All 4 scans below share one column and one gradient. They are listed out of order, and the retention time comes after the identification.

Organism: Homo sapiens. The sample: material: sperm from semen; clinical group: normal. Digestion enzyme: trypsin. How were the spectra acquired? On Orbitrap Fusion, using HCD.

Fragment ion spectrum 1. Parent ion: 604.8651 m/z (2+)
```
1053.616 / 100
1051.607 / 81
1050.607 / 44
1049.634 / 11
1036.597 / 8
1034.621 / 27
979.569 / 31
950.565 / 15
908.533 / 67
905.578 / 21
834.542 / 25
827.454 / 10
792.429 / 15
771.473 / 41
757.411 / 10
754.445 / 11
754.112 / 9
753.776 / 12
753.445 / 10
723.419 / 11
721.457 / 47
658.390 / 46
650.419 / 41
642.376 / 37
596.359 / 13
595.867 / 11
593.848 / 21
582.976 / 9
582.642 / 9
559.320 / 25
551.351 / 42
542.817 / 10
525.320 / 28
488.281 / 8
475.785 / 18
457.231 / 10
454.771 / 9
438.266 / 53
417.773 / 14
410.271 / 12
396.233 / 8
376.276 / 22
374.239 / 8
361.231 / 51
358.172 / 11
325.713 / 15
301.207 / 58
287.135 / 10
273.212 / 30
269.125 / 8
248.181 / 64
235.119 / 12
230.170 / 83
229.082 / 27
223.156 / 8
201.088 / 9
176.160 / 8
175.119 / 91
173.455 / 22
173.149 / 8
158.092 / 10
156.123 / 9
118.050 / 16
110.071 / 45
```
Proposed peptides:
1) [TMT6plex]-AHLVALAER - 90%
Peak assignments: y1 (175.119), cleaved tag (230.170), y8 (908.533), b1 (301.207), b2 (438.266), b5++ (361.231), b5 (721.457), y6 (658.390), imm H (110.071), b3 (551.351), b4 (650.419), y7 (771.473), a1 (273.212), b8 (1034.621), y5 (559.320), b6 (834.542), b7 (905.578), b4++ (325.713), b6++ (417.773), precursor-NH3++ (596.359), a2 (410.271), precursor-H2O++ (595.867), y7-NH3 (754.445), y3-NH3 (358.172), y2-NH3 (287.135), y1-NH3 (158.092), internal AE (201.088), y8++ (454.771), y4 (488.281)
RT (min): 17.9

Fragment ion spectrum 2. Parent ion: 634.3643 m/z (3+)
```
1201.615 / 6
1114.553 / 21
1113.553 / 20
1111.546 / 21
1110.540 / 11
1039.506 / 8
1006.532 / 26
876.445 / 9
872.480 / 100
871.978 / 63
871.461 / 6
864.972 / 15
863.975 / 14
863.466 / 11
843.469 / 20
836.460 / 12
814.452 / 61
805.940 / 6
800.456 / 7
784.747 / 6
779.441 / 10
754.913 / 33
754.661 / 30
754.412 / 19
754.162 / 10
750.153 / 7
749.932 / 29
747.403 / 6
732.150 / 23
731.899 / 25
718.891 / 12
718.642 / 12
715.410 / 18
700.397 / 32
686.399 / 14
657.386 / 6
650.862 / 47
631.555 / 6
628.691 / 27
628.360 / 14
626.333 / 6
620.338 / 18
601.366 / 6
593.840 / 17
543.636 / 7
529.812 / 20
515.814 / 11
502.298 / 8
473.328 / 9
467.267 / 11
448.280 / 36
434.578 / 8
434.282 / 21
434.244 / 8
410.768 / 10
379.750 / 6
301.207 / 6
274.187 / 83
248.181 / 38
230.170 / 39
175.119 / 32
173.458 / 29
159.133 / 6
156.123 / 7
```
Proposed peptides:
1) [TMT6plex]-NK[TMT6plex]GHYQNVVEVR - 99%
Peak assignments: y2 (274.187), b10++ (814.452), b7++ (650.862), cleaved tag (230.170), b4++ (448.280), y1 (175.119), b8++ (700.397), b9++ (749.932), precursor-NH3+++ (628.691), y8 (1006.532), b5++ (529.812), y7 (843.469), y6 (715.410), b6++ (593.840), precursor-H2O+++ (628.360), y11++ (779.441), y4 (502.298), y5 (601.366), b3++ (379.750), b10-NH3++ (805.940)
RT (min): 13.8

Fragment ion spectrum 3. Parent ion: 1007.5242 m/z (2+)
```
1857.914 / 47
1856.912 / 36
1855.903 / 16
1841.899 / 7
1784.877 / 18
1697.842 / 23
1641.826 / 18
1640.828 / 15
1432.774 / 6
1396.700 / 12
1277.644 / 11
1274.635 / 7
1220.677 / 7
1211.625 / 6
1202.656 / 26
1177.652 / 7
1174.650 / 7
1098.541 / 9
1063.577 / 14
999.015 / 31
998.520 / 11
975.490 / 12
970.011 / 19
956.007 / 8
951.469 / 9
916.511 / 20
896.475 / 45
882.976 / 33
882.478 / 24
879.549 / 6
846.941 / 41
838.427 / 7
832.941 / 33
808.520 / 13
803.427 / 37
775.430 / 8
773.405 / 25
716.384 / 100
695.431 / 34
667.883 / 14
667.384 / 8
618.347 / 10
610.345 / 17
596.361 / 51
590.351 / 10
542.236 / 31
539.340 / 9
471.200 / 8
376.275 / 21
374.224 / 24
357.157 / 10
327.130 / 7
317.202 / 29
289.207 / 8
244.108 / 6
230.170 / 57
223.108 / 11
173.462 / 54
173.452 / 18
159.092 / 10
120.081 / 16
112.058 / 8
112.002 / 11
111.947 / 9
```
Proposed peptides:
1) [TMT6plex]-SGPFGQIFRPDNFVFG - 99%
Peak assignments: b11++ (716.384), cleaved tag (230.170), b14++ (896.475), b13++ (846.941), b6 (803.427), precursor-NH3++ (999.015), b1 (317.202), b9-NH3 (1202.656), b12++ (773.405), b2 (374.224), y15 (1697.842), b7 (916.511), b15++ (970.011), y14 M+1 (1641.826), b9++ (610.345), imm F (120.081), y14 (1640.828), b8 (1063.577), y12 (1396.700), y2 (223.108), precursor-H2O++ (998.520), a4 (590.351), b4 (618.347), y9 (1098.541), y8 (951.469), a1 (289.207), a6 (775.430), internal PDN (327.130), b13-NH3++ (838.427), y10 (1211.625)
RT (min): 35.3

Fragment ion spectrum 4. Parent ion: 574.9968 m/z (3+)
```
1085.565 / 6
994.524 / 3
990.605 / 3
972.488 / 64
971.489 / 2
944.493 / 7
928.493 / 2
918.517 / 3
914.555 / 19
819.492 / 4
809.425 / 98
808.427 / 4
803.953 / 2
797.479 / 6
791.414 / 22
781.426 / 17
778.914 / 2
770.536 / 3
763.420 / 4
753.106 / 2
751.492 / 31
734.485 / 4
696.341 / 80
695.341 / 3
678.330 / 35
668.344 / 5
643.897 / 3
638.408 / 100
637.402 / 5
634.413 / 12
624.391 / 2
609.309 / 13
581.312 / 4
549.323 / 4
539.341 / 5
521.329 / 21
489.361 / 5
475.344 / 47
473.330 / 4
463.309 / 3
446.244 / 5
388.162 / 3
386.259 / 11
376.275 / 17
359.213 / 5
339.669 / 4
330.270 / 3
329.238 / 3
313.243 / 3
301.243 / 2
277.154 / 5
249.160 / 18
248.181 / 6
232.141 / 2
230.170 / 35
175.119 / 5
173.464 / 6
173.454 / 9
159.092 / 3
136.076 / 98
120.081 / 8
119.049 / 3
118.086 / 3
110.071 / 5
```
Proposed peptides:
1) [TMT6plex]-ESYSIYIYK[TMT6plex]V - 99%
Peak assignments: y3 (638.408), imm Y (136.076), b5 (809.425), b4 (696.341), b6 (972.488), y2 (475.344), b4-H2O (678.330), cleaved tag (230.170), y4 (751.492), b5-H2O (791.414), internal YK[TMT6plex] (521.329), y5 (914.555), internal IY-CO (249.160), a5 (781.426), b3 (609.309), internal IYK[TMT6plex] (634.413), a6 (944.493), b7 (1085.565), internal YIYK[TMT6plex] (797.479), a4 (668.344), b2 (446.244), internal IY (277.154), b1 (359.213), y7-NH3++ (549.323), a3 (581.312), y1 (118.086)
RT (min): 30.6